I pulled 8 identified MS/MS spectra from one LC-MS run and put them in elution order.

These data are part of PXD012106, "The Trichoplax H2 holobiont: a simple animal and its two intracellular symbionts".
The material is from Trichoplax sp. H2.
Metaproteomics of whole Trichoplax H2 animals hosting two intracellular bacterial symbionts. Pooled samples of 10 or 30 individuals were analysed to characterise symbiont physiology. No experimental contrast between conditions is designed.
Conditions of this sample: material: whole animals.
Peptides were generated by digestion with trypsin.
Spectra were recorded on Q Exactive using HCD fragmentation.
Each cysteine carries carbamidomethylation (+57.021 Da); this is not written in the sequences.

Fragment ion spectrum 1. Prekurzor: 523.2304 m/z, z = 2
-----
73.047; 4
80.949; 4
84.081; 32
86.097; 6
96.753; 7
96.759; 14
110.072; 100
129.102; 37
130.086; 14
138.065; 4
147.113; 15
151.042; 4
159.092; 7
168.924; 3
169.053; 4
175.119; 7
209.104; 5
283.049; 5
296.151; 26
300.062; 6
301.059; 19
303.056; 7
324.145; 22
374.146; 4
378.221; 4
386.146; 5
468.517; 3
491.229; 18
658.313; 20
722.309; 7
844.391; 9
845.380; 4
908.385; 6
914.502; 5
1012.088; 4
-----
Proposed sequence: HWGGGEM[Oxidation]GAK, 90%
Monoisotopic mass: 1044.4447 Da | Mass error: +1.5 ppm | Bond coverage: 4 of 9 | Protein match: 60S ribosomal protein L7a (TRIADDRAFT_37190, B3RP05)
Peak annotations:
-----
73.047; 4 unknown
80.949; 4 unknown
84.081; 32 imm(K-NH3)
86.097; 6 unknown
96.753; 7 unknown
96.759; 14 unknown
110.072; 100 imm(H)
129.102; 37 y1-H2O
130.086; 14 y1-NH3
138.065; 4 unknown
147.113; 15 y1
151.042; 4 unknown
159.092; 7 imm(W)
168.924; 3 unknown
169.053; 4 unknown
175.119; 7 unknown
209.104; 5 unknown
283.049; 5 unknown
296.151; 26 a2
300.062; 6 unknown
301.059; 19 unknown
303.056; 7 unknown
324.145; 22 b2
374.146; 4 unknown
378.221; 4 unknown
386.146; 5 b7 2+
468.517; 3 unknown
491.229; 18 parent-CH4SO 2+
658.313; 20 y8-CH4SO
722.309; 7 y8
844.391; 9 y9-CH4SO
845.380; 4 unknown
908.385; 6 y9
914.502; 5 unknown
1012.088; 4 unknown
-----

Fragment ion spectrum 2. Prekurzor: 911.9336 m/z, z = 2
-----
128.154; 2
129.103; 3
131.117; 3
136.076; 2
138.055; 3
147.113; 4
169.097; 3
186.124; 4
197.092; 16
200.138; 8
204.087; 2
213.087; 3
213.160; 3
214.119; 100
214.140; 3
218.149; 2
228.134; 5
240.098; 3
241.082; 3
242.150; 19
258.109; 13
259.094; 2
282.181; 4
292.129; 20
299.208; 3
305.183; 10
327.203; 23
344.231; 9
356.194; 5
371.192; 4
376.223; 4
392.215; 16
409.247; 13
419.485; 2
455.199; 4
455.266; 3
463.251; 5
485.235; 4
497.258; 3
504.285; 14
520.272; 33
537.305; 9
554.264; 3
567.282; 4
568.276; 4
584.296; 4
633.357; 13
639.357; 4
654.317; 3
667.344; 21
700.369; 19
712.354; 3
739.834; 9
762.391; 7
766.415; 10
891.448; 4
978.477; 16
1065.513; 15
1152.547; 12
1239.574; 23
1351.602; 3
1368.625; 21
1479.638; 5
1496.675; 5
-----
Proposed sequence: VNIQESSSSEEIGASSAK, 99%
Monoisotopic mass: 1821.8592 Da | Mass error: -3.6 ppm | Bond coverage: 16 of 17 | Protein match: Sec1 family domain-containing protein 1 (TRIADDRAFT_57033, B3S0F8)
Peak annotations:
-----
128.154; 2 unknown
129.103; 3 y1-H2O
131.117; 3 unknown
136.076; 2 unknown
138.055; 3 unknown
147.113; 4 y1
169.097; 3 unknown
186.124; 4 a2
197.092; 16 b2-NH3
200.138; 8 y2-H2O
204.087; 2 unknown
213.087; 3 unknown
213.160; 3 unknown
214.119; 100 b2
214.140; 3 unknown
218.149; 2 y2
228.134; 5 NI internal
240.098; 3 QE-H2O internal
241.082; 3 EE-H2O internal
242.150; 19 IQ internal
258.109; 13 QE internal
259.094; 2 EE internal
282.181; 4 unknown
292.129; 20 unknown
299.208; 3 a3
305.183; 10 y3
327.203; 23 b3
344.231; 9 unknown
356.194; 5 NIQ internal
371.192; 4 IQE internal
376.223; 4 unknown
392.215; 16 y4
409.247; 13 unknown
419.485; 2 unknown
455.199; 4 unknown
455.266; 3 b4
463.251; 5 y5
485.235; 4 NIQE internal
497.258; 3 unknown
504.285; 14 unknown
520.272; 33 y6
537.305; 9 unknown
554.264; 3 unknown
567.282; 4 b5-NH3
568.276; 4 unknown
584.296; 4 b5
633.357; 13 y7
639.357; 4 unknown
654.317; 3 b6-NH3
667.344; 21 unknown
700.369; 19 unknown
712.354; 3 unknown
739.834; 9 y15-H2O 2+
762.391; 7 y8
766.415; 10 unknown
891.448; 4 y9
978.477; 16 y10
1065.513; 15 y11
1152.547; 12 y12
1239.574; 23 y13
1351.602; 3 y14-NH3
1368.625; 21 y14
1479.638; 5 y15-NH3
1496.675; 5 y15
-----

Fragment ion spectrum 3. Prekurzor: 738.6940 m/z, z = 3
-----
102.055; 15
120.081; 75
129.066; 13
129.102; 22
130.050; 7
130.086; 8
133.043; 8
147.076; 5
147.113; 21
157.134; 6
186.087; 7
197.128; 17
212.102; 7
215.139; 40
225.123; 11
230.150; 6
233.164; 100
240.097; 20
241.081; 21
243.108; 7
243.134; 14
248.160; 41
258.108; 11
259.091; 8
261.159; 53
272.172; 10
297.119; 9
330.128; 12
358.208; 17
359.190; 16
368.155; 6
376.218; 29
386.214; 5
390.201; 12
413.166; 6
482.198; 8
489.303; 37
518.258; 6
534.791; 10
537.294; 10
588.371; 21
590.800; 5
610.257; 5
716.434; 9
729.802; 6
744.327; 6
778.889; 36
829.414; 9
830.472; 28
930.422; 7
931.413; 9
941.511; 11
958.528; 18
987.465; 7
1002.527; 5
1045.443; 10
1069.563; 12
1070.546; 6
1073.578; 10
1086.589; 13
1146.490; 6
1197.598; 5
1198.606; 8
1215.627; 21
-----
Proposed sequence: EIEGQTPADAEAHFLENSKK, 90%
Monoisotopic mass: 2213.0600 Da | Mass error: +0.1 ppm | Bond coverage: 5 of 19 | Protein match: FERM domain-containing protein (TRIADDRAFT_64069, B3S275)
Peak annotations:
-----
102.055; 15 a1
120.081; 75 imm(F)
129.066; 13 unknown
129.102; 22 y1-H2O
130.050; 7 unknown
130.086; 8 y1-NH3
133.043; 8 unknown
147.076; 5 unknown
147.113; 21 y1
157.134; 6 unknown
186.087; 7 unknown
197.128; 17 unknown
212.102; 7 unknown
215.139; 40 a2
225.123; 11 b2-H2O
230.150; 6 unknown
233.164; 100 unknown
240.097; 20 unknown
241.081; 21 unknown
243.108; 7 unknown
243.134; 14 b2
248.160; 41 unknown
258.108; 11 ADA internal
259.091; 8 unknown
261.159; 53 unknown
272.172; 10 unknown
297.119; 9 unknown
330.128; 12 unknown
358.208; 17 unknown
359.190; 16 unknown
368.155; 6 unknown
376.218; 29 unknown
386.214; 5 unknown
390.201; 12 unknown
413.166; 6 unknown
482.198; 8 unknown
489.303; 37 unknown
518.258; 6 unknown
534.791; 10 unknown
537.294; 10 y9 2+
588.371; 21 unknown
590.800; 5 unknown
610.257; 5 unknown
716.434; 9 unknown
729.802; 6 unknown
744.327; 6 unknown
778.889; 36 y14 2+
829.414; 9 y15 2+
830.472; 28 unknown
930.422; 7 unknown
931.413; 9 unknown
941.511; 11 unknown
958.528; 18 unknown
987.465; 7 unknown
1002.527; 5 unknown
1045.443; 10 unknown
1069.563; 12 unknown
1070.546; 6 unknown
1073.578; 10 y9
1086.589; 13 unknown
1146.490; 6 unknown
1197.598; 5 unknown
1198.606; 8 unknown
1215.627; 21 unknown
-----
Another precursor seems to contribute: FLEQQNQVLQTK/2 at m/z 738.40, with 248.160 (y2); 261.159 (b2); 376.218 (y3); 390.201 (b3); 489.303 (y4); 518.258 (b4); 588.371 (y5); 716.434 (y6); 830.472 (y7); 958.528 (y8); 1086.589 (y9); 1215.627 (y10)

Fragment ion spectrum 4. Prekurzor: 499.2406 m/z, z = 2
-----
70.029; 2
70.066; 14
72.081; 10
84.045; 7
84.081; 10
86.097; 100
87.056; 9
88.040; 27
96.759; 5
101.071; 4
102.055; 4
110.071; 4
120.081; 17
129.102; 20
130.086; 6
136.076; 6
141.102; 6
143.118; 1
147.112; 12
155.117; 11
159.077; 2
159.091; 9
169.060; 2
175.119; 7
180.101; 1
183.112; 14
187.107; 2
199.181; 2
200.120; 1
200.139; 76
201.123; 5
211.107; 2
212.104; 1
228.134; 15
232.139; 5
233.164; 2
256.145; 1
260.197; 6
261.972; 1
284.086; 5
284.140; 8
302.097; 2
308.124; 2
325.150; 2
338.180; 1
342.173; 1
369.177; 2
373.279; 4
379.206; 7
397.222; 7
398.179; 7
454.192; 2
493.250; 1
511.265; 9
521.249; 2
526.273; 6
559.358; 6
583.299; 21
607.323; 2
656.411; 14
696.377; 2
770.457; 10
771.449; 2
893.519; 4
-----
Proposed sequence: EGDLGFFGR, 99%
Monoisotopic mass: 996.4665 Da | Mass error: +0.2 ppm | Bond coverage: 6 of 8 | Protein match: Peptidyl-prolyl cis-trans isomerase (TRIADDRAFT_21648, B3RP35)
Peak annotations:
-----
70.029; 2 unknown
70.066; 14 unknown
72.081; 10 unknown
84.045; 7 imm(E-H2O)
84.081; 10 unknown
86.097; 100 imm(L/I)
87.056; 9 unknown
88.040; 27 imm(D)
96.759; 5 unknown
101.071; 4 unknown
102.055; 4 a1
110.071; 4 unknown
120.081; 17 imm(F)
129.102; 20 unknown
130.086; 6 unknown
136.076; 6 unknown
141.102; 6 unknown
143.118; 1 unknown
147.112; 12 unknown
155.117; 11 unknown
159.077; 2 a2
159.091; 9 unknown
169.060; 2 b2-H2O
175.119; 7 y1
180.101; 1 unknown
183.112; 14 unknown
187.107; 2 unknown
199.181; 2 unknown
200.120; 1 unknown
200.139; 76 unknown
201.123; 5 unknown
211.107; 2 unknown
212.104; 1 unknown
228.134; 15 unknown
232.139; 5 y2
233.164; 2 unknown
256.145; 1 unknown
260.197; 6 unknown
261.972; 1 unknown
284.086; 5 b3-H2O
284.140; 8 unknown
302.097; 2 b3
308.124; 2 unknown
325.150; 2 unknown
338.180; 1 unknown
342.173; 1 unknown
369.177; 2 unknown
373.279; 4 unknown
379.206; 7 y3
397.222; 7 unknown
398.179; 7 unknown
454.192; 2 b5-H2O
493.250; 1 unknown
511.265; 9 unknown
521.249; 2 unknown
526.273; 6 y4
559.358; 6 unknown
583.299; 21 y5
607.323; 2 unknown
656.411; 14 unknown
696.377; 2 y6
770.457; 10 unknown
771.449; 2 unknown
893.519; 4 unknown
-----
Another precursor seems to contribute: NINPWIIK/2 at m/z 499.30, with 147.112 (y1); 228.134 (b2); 260.197 (y2); 342.173 (b3); 373.279 (y3); 559.358 (y4); 656.411 (y5); 770.457 (y6)

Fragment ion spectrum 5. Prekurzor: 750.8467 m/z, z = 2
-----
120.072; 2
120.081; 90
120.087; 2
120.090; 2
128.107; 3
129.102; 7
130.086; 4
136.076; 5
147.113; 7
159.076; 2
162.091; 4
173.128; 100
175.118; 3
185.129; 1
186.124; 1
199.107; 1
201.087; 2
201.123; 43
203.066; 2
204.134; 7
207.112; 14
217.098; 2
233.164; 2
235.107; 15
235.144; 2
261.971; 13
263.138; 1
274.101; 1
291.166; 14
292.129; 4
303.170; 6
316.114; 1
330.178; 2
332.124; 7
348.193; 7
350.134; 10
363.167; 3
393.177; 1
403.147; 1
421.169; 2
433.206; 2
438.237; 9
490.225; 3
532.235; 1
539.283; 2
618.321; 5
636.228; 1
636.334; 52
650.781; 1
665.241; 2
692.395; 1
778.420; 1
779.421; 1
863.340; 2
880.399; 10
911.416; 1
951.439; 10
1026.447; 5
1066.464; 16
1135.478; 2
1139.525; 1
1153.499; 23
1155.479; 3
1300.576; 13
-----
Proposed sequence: SIFSDAEDPTFSGK, 99%
Monoisotopic mass: 1499.6780 Da | Mass error: +0.6 ppm | Bond coverage: 11 of 13 | Protein match: Dehydrogenase/reductase SDR family member 1 (TRIADDRAFT_23710, B3RV93)
Peak annotations:
-----
120.072; 2 unknown
120.081; 90 imm(F)
120.087; 2 unknown
120.090; 2 unknown
128.107; 3 unknown
129.102; 7 y1-H2O
130.086; 4 y1-NH3
136.076; 5 unknown
147.113; 7 y1
159.076; 2 unknown
162.091; 4 unknown
173.128; 100 a2
175.118; 3 unknown
185.129; 1 unknown
186.124; 1 y2-H2O
199.107; 1 PT internal
201.087; 2 AE internal
201.123; 43 b2
203.066; 2 SD internal
204.134; 7 y2
207.112; 14 FS-CO internal
217.098; 2 FS-H2O internal
233.164; 2 unknown
235.107; 15 FS internal
235.144; 2 unknown
261.971; 13 unknown
263.138; 1 unknown
274.101; 1 SDA internal
291.166; 14 y3
292.129; 4 FSG internal
303.170; 6 unknown
316.114; 1 DAE internal
330.178; 2 b3-H2O
332.124; 7 FSD-H2O internal
348.193; 7 b3
350.134; 10 FSD internal
363.167; 3 unknown
393.177; 1 TFSG internal
403.147; 1 SDAE internal
421.169; 2 FSDA internal
433.206; 2 PTFS internal
438.237; 9 y4
490.225; 3 unknown
532.235; 1 b5-H2O
539.283; 2 y5
618.321; 5 y6-H2O
636.228; 1 unknown
636.334; 52 y6
650.781; 1 y12 2+
665.241; 2 unknown
692.395; 1 unknown
778.420; 1 unknown
779.421; 1 unknown
863.340; 2 unknown
880.399; 10 y8
911.416; 1 unknown
951.439; 10 y9
1026.447; 5 unknown
1066.464; 16 y10
1135.478; 2 y11-H2O
1139.525; 1 unknown
1153.499; 23 y11
1155.479; 3 unknown
1300.576; 13 y12
-----

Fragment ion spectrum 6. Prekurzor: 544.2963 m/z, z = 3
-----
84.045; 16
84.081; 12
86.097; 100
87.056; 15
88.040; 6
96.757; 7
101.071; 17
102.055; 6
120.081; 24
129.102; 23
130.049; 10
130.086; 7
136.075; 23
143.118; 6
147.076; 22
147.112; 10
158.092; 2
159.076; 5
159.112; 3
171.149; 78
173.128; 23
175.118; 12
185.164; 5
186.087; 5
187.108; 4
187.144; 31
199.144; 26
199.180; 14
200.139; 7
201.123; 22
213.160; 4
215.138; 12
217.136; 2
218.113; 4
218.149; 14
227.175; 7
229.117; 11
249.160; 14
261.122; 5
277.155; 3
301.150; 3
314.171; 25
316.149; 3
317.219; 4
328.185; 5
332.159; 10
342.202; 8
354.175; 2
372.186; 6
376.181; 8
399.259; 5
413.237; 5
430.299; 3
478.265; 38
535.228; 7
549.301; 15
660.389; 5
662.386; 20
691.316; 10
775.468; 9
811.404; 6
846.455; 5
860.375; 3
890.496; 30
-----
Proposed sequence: TLSVNAAQDATELVAK, 90%
Monoisotopic mass: 1629.8574 Da | Mass error: +5.9 ppm | Bond coverage: 7 of 15 | Protein match: T-complex protein 1 subunit alpha (TRIADDRAFT_63350, B3S2A0)
Peak annotations:
-----
84.045; 16 imm(E-H2O)
84.081; 12 imm(K-NH3)
86.097; 100 imm(L/I)
87.056; 15 imm(N)
88.040; 6 imm(D)
96.757; 7 unknown
101.071; 17 imm(Q)
102.055; 6 imm(E)
120.081; 24 unknown
129.102; 23 y1-H2O
130.049; 10 unknown
130.086; 7 y1-NH3
136.075; 23 unknown
143.118; 6 unknown
147.076; 22 unknown
147.112; 10 y1
158.092; 2 unknown
159.076; 5 unknown
159.112; 3 y3 2+
171.149; 78 unknown
173.128; 23 unknown
175.118; 12 unknown
185.164; 5 unknown
186.087; 5 unknown
187.108; 4 unknown
187.144; 31 a2
199.144; 26 unknown
199.180; 14 unknown
200.139; 7 y2-H2O
201.123; 22 y2-NH3
213.160; 4 unknown
215.138; 12 b2
217.136; 2 unknown
218.113; 4 unknown
218.149; 14 y2
227.175; 7 unknown
229.117; 11 unknown
249.160; 14 unknown
261.122; 5 unknown
277.155; 3 unknown
301.150; 3 SVN internal
314.171; 25 unknown
316.149; 3 unknown
317.219; 4 y3
328.185; 5 unknown
332.159; 10 unknown
342.202; 8 ELV internal
354.175; 2 unknown
372.186; 6 SVNA internal
376.181; 8 unknown
399.259; 5 unknown
413.237; 5 ELVA internal
430.299; 3 y4
478.265; 38 unknown
535.228; 7 unknown
549.301; 15 unknown
660.389; 5 y6
662.386; 20 unknown
691.316; 10 unknown
775.468; 9 unknown
811.404; 6 unknown
846.455; 5 y8
860.375; 3 unknown
890.496; 30 unknown
-----

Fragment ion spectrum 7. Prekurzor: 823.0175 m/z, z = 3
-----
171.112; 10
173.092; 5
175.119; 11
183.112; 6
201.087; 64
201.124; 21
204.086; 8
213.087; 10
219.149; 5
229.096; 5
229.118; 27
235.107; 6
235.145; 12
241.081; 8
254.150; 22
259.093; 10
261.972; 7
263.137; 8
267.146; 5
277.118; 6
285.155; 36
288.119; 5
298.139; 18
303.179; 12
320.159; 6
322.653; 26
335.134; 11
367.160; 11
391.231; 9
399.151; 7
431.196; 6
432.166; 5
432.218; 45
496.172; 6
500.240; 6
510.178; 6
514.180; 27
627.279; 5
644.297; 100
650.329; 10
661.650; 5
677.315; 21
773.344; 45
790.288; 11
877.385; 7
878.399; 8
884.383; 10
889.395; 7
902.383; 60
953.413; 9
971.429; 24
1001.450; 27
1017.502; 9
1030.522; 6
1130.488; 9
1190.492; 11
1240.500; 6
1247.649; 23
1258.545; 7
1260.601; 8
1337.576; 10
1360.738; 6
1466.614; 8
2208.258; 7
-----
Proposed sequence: YVGVEEPDGEDFEVEEPDEGAR, 99%
Monoisotopic mass: 2466.0347 Da | Mass error: -1.6 ppm | Bond coverage: 13 of 21 | Protein match: Large ribosomal subunit protein uL18 (TRIADDRAFT_37180, B3RNF8)
Peak annotations:
-----
171.112; 10 unknown
173.092; 5 unknown
175.119; 11 y1
183.112; 6 unknown
201.087; 64 unknown
201.124; 21 VE-CO internal
204.086; 8 unknown
213.087; 10 PD internal
219.149; 5 unknown
229.096; 5 unknown
229.118; 27 VE internal
235.107; 6 unknown
235.145; 12 a2
241.081; 8 EE-H2O internal
254.150; 22 unknown
259.093; 10 EE internal
261.972; 7 unknown
263.137; 8 b2
267.146; 5 unknown
277.118; 6 FE internal
285.155; 36 unknown
288.119; 5 unknown
298.139; 18 unknown
303.179; 12 y3
320.159; 6 b3
322.653; 26 y6 2+
335.134; 11 unknown
367.160; 11 unknown
391.231; 9 unknown
399.151; 7 EPDG internal
431.196; 6 unknown
432.166; 5 unknown
432.218; 45 y4
496.172; 6 unknown
500.240; 6 unknown
510.178; 6 unknown
514.180; 27 PDGED internal
627.279; 5 y6-NH3
644.297; 100 y6
650.329; 10 unknown
661.650; 5 unknown
677.315; 21 b6
773.344; 45 y7
790.288; 11 unknown
877.385; 7 unknown
878.399; 8 unknown
884.383; 10 y8-H2O
889.395; 7 b8
902.383; 60 y8
953.413; 9 unknown
971.429; 24 unknown
1001.450; 27 y9
1017.502; 9 unknown
1030.522; 6 unknown
1130.488; 9 y10
1190.492; 11 b11
1240.500; 6 unknown
1247.649; 23 unknown
1258.545; 7 unknown
1260.601; 8 unknown
1337.576; 10 b12
1360.738; 6 unknown
1466.614; 8 b13
2208.258; 7 unknown
-----

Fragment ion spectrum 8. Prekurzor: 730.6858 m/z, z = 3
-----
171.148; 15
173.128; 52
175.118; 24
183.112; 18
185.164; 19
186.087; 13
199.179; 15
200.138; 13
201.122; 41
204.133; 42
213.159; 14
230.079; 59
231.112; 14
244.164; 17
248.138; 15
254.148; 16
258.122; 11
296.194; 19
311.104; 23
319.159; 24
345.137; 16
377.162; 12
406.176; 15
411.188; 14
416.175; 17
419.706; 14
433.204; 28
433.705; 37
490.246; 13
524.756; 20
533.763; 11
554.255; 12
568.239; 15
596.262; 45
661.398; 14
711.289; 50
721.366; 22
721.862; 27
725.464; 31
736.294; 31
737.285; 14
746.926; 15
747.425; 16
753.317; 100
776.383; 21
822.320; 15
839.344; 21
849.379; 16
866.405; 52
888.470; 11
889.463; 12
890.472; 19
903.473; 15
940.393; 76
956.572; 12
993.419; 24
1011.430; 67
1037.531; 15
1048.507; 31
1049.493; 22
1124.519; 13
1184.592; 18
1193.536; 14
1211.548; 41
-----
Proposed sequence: YM[Oxidation]GSLANILSIATQDYNDGK, 99%
Monoisotopic mass: 2189.0310 Da | Mass error: +2.1 ppm | Bond coverage: 15 of 19 | Protein match: Metallo-beta-lactamase domain-containing protein (TRIADDRAFT_37642, B3RTI2)
Peak annotations:
-----
171.148; 15 unknown
173.128; 52 SL-CO internal
175.118; 24 unknown
183.112; 18 SL-H2O internal
185.164; 19 unknown
186.087; 13 AN internal
199.179; 15 unknown
200.138; 13 unknown
201.122; 41 SL internal
204.133; 42 y2
213.159; 14 unknown
230.079; 59 unknown
231.112; 14 unknown
244.164; 17 unknown
248.138; 15 unknown
254.148; 16 unknown
258.122; 11 unknown
296.194; 19 unknown
311.104; 23 b2
319.159; 24 y3
345.137; 16 TQD internal
377.162; 12 unknown
406.176; 15 unknown
411.188; 14 unknown
416.175; 17 y4-NH3
419.706; 14 unknown
433.204; 28 y4
433.705; 37 unknown
490.246; 13 unknown
524.756; 20 unknown
533.763; 11 unknown
554.255; 12 unknown
568.239; 15 b5
596.262; 45 y5
661.398; 14 unknown
711.289; 50 y6
721.366; 22 unknown
721.862; 27 unknown
725.464; 31 unknown
736.294; 31 b7-NH3
737.285; 14 unknown
746.926; 15 unknown
747.425; 16 unknown
753.317; 100 b7
776.383; 21 y14 2+
822.320; 15 y7-NH3
839.344; 21 y7
849.379; 16 b8-NH3
866.405; 52 b8
888.470; 11 unknown
889.463; 12 unknown
890.472; 19 unknown
903.473; 15 unknown
940.393; 76 y8
956.572; 12 unknown
993.419; 24 y9-H2O
1011.430; 67 y9
1037.531; 15 unknown
1048.507; 31 b10-H2O
1049.493; 22 b10-NH3
1124.519; 13 y10
1184.592; 18 unknown
1193.536; 14 y11-H2O
1211.548; 41 y11
-----